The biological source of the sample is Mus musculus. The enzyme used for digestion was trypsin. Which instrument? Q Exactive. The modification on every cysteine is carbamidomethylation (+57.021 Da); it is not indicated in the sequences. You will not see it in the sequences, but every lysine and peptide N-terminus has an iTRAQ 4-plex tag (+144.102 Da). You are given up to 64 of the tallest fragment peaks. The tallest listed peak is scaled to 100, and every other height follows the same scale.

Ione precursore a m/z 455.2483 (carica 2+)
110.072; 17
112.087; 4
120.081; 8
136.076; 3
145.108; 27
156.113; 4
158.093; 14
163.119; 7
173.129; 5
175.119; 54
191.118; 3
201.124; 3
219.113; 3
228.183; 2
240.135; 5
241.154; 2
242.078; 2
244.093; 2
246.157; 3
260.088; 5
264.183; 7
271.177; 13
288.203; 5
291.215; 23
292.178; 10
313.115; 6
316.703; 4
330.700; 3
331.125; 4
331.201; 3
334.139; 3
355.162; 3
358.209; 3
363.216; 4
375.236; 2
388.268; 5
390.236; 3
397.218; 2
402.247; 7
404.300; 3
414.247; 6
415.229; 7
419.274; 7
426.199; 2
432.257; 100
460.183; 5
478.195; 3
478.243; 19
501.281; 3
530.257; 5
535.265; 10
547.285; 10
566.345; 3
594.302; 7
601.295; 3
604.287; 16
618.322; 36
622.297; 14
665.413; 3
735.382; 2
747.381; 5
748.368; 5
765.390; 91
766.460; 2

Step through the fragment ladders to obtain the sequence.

A neutral mass of 908.482 Da follows from the precursor at m/z 455.2483 with charge 2+.

y ladder, starting at 19.018 for water plus a proton, read from the C-terminus:
y1 175.119: +156.101 = R
y2 288.203: +113.084 = L/I
y3 375.236: +87.033 = S
y4 432.257: +57.021 = G
y5 547.285: +115.028 = D
y6 618.322: +71.037 = A
Gap from the last y ion to MH+: 291.17 = F with the terminal +144.10

b ions: N-terminus first, starting mass one proton (1.007):
b1 292.178: +291.171 = F with the terminal +144.10
b2 363.216: +71.038 = A
b3 478.243: +115.027 = D
b4 535.265: +57.022 = G
b5 622.297: +87.032 = S
b6 735.382: +113.085 = L/I
Delta mass, final b ion to full peptide (MH+ minus water): 156.10 = R

FADGSIR matches; calculated mass 908.484 Da. The steps do not tell L from I, so the letters chosen there are not shown by the ladders.

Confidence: 99%
What each peak is:
imm R-NH3	112.09
imm F	120.08
whole tag	145.11
y1-NH3	158.09
SI-CO internal	173.13
y1	175.12
SI internal	201.12
DGS-H2O internal	242.08
ADG internal	244.09
DGS internal	260.09
a1	264.18
y2-NH3	271.18
y2	288.20
b1	292.18
ADGS internal	331.13
y3-NH3	358.21
b2	363.22
y3	375.24
y4-H2O	414.25
y4-NH3	415.23
y4	432.26
b3	478.24
y5-NH3	530.26
b4	535.27
y5	547.29
a5	594.30
y6-NH3	601.30
b5-H2O	604.29
y6	618.32
b5	622.30
b6	735.38